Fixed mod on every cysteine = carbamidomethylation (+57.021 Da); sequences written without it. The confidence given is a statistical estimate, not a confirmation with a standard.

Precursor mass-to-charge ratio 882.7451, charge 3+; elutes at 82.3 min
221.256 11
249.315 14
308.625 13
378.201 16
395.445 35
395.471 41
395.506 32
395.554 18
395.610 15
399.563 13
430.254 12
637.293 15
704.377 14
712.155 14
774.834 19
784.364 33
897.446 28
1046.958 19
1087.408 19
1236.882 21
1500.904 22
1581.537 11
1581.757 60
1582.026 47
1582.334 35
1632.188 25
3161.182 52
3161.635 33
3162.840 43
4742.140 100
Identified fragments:
637.293  y5
784.364  y6
897.446  y7
378.201  b3
Candidate sequences:
1) TYLVSNVGGGIDDDDDLIFEDFAR: 0.60
2) none of these: 0.40
Precursor neutral mass: 2645.213 Da

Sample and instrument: Species of origin: Schistosoma mansoni. Sample conditions: material: esophageal fragment of adult worm; time: adult, 45 days after mouse infection. The peptides result from digestion with trypsin. Run on Q Exactive HF.